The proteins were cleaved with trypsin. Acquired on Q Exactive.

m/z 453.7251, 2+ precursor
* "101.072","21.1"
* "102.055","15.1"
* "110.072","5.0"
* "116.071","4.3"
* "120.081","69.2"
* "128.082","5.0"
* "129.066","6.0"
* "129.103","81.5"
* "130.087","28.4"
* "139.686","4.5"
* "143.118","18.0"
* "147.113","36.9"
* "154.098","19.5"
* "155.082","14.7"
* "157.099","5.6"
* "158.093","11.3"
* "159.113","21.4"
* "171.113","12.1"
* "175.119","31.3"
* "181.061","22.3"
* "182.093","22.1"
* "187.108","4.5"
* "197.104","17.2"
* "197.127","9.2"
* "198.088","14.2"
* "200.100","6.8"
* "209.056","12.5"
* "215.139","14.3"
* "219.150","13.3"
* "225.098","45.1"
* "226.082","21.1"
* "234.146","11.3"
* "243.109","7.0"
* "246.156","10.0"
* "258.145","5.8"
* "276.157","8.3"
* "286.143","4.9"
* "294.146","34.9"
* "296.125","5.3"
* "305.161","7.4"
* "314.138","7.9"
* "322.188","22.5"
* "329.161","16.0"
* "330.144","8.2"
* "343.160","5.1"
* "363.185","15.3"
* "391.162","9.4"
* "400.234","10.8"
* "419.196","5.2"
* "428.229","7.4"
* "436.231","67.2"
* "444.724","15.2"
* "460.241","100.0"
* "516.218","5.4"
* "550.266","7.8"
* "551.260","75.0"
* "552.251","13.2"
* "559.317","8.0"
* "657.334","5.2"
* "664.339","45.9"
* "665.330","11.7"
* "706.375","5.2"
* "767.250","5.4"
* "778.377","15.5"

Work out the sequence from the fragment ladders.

Neutral mass 905.436 Da (precursor m/z 453.7251, 2+).

y ladder (C-terminus first), start = water + proton (19.018):
y1 175.119: +156.101 = R
y2 322.188: +147.069 = F
y3 436.231: +114.043 = N
y4 551.260: +115.029 = D
y5 664.339: +113.079 = L/I
Taking the last y ion from MH+ leaves 242.10 = a gap that may be N + Q (this step gives no order)

From these steps alone: (242.10 Da)LDNFR. L = Leu or Ile.

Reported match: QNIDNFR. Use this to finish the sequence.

242.10 = QN (calculated 242.102)
Calculated mass 905.436 Da; observed 905.436 Da.

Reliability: 0.99
Assigned peaks: 101.072 (a1) | 120.081 (F immonium) | 158.093 (y1-NH3) | 175.119 (y1) | 225.098 (b2-H2O) | 226.082 (b2-NH3) | 243.109 (b2) | 305.161 (y2-NH3) | 322.188 (y2) | 343.160 (int NID) | 436.231 (y3) | 444.724 (p-H2O++) | 551.260 (y4) | 664.339 (y5)